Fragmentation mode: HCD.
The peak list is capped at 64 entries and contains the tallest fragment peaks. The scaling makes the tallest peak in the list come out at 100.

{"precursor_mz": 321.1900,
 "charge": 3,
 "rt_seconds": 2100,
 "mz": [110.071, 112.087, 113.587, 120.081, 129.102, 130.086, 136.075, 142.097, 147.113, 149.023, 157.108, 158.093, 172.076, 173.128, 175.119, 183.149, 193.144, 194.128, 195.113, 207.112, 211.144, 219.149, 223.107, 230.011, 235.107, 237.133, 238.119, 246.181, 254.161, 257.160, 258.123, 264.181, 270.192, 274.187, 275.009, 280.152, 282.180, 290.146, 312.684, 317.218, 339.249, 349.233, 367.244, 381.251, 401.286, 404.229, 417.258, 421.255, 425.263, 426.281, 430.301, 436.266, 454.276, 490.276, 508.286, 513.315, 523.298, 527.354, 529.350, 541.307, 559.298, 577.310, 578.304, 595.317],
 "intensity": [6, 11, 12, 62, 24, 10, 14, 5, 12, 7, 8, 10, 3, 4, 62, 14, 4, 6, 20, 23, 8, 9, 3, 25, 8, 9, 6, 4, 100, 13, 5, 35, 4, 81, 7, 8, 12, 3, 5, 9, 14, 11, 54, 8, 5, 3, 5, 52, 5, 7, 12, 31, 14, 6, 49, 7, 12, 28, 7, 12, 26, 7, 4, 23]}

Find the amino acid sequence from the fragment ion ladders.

The precursor at m/z 321.1900 with charge 3+ has a neutral mass of 960.548 Da.

The y-ion series, read from the C-terminus, with a start of 19.018 (water plus a proton):
y1 175.119: +156.101 = R
y2 274.187: +99.068 = V
y3 421.255: +147.068 = F
y4 508.286: +87.031 = S
y5 595.317: +87.031 = S
Intact peptide (MH+) less the final y ion: 366.24 = a gap (residues unknown)

b-ion ladder, read starting at the N-terminus, from a single proton (1.007):
b2 254.161: +253.154 = a gap that fits P + R (order open)
b3 367.244: +113.083 = L/I
b4 454.276: +87.032 = S
b5 541.307: +87.031 = S
From: last b ion; to: whole peptide (MH+ - H2O); difference: 402.24 = a gap (residues unknown)

These steps get as far as [253.154]LSSFVR, leaving the gaps open. Read L as L or I.

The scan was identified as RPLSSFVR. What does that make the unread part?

RP accounts for the 253.154 gap (calc. 253.154).
The whole peptide comes to 960.550 Da, against 960.548 measured.

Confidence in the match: 0.99
What each peak is: 254.161 b2; 274.187 y2; 175.119 y1; 120.081 imm F; 367.244 b3; 421.255 y3; 508.286 y4; 436.266 b4-H2O; 207.112 internal-SF-CO; 595.317 y5; 454.276 b4; 183.149 internal-PL-CO; 339.249 a3; 257.160 y2-NH3; 541.307 b5; 523.298 b5-H2O; 349.233 b3-H2O; 112.087 imm R-NH3; 158.093 y1-NH3; 237.133 b2-NH3; 157.108 y1-H2O; 235.107 internal-SF; 211.144 internal-PL; 426.281 a4; 513.315 a5; 577.310 y5-H2O; 490.276 y4-H2O; 404.229 y3-NH3